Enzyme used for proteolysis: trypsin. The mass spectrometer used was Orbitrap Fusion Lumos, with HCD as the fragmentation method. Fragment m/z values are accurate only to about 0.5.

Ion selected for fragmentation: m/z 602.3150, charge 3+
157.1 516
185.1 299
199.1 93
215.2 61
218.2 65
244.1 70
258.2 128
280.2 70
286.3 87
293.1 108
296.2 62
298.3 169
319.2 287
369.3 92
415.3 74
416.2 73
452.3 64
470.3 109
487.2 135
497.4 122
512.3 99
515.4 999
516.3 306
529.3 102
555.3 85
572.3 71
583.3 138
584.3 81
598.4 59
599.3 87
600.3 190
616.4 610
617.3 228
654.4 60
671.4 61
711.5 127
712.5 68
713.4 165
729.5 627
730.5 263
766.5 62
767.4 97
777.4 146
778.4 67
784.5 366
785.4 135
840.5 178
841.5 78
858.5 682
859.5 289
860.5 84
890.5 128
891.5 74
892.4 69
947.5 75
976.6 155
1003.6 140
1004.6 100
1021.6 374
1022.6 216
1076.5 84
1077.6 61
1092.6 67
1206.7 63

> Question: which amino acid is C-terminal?
K, lysine.

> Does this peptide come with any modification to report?
No, none.

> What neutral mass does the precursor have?
The calculation (m/z − 1.00728) × 3 returns 1803.923 Da.

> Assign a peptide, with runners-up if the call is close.
AILGDENAYELTPVTAK (confidence 0.99)

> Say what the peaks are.
515.4  y5
858.5  y8
729.5  y7
616.4  y6
157.1  a2
1021.6  y9
784.5  b8
516.3  y5 iso1
185.1  b2
859.5  y8 iso1
319.2  y3
730.5  y7 iso1
617.3  y6 iso1
1022.6  y9 iso1
840.5  y8-H2O
298.3  b3
713.4  b7
1003.6  y9-H2O
785.4  b8 iso1
258.2  y5++
711.5  y7-H2O
497.4  y5-H2O
470.3  b5
1004.6  y9-H2O iso1
767.4  b8-NH3
599.3  b6
1076.5  b10
947.5  b9
280.2  b3-H2O
1092.6  y10
218.2  y2
452.3  b5-H2O
1206.7  y11
766.5  b8-H2O
1077.6  b10 iso1
598.4  y6-H2O

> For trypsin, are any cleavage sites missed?
No, none.

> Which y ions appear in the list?
y2, y3, y5, y6, y7, y8, y9, y10 and y11.

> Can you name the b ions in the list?
b2, b3, b5, b6, b7, b8, b9 and b10.

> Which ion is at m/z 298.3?
At m/z 298.3 the ion is b3, which denotes the first 3 residues (AIL), charge 1+.